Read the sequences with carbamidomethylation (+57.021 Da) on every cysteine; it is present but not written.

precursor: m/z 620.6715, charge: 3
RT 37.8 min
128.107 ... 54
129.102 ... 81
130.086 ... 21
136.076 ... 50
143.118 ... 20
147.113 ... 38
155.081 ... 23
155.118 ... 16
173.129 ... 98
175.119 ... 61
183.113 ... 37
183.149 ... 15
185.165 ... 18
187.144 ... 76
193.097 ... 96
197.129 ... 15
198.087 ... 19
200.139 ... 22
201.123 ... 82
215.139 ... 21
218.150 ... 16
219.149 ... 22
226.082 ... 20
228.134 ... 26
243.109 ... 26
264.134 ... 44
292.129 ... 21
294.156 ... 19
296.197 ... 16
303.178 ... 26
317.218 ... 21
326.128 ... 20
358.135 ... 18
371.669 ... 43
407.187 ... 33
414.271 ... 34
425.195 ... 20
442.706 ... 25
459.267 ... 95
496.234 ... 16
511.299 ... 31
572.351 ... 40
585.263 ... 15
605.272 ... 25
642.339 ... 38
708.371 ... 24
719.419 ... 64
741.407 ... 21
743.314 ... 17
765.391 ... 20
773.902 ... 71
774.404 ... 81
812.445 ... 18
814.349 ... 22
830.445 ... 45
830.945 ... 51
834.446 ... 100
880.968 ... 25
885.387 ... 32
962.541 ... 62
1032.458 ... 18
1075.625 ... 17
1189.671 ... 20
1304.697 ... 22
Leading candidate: VTINQDNLKDFLGVQR - confident, 99%
Mods: none | Explained intensity: 55% | Backbone bonds with an ion: 13 of 15 | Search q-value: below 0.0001 | Species: Aliivibrio salmonicida | Neutral mass: 1858.993 Da | Residues whose order the peaks leave open: N4-Q5, G13-V14
Peak labels: 173.129 (a2), 175.119 (y1), 183.113 (b2-H2O), 187.144 (TI-CO internal), 197.129 (TI-H2O internal), 200.139 (IN-CO internal), 201.123 (b2), 215.139 (TI internal), 228.134 (IN internal), 243.109 (NQ internal), 296.197 (b3-H2O), 303.178 (y2), 358.135 (NQD internal), 459.267 (y4), 572.351 (y5), 708.371 (y12-NH3²⁺), 719.419 (y6), 765.391 (y13-NH3²⁺), 773.902 (y13²⁺), 774.404 (y13²⁺ M+1), 830.445 (y14²⁺), 830.945 (y14²⁺ M+1), 834.446 (y7), 880.968 (y15²⁺), 962.541 (y8), 1075.625 (y9), 1189.671 (y10), 1304.697 (y11)

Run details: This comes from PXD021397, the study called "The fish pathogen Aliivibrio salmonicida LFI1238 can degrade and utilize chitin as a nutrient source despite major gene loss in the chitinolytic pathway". The sample under study is from Aliivibrio salmonicida LFI1238. Sample details: strain: LFI1238; medium: minimal medium with 1% beta-chitin as sole carbon source; time: mid-exponential phase. enzyme=trypsin. Measured on Q Exactive (HCD).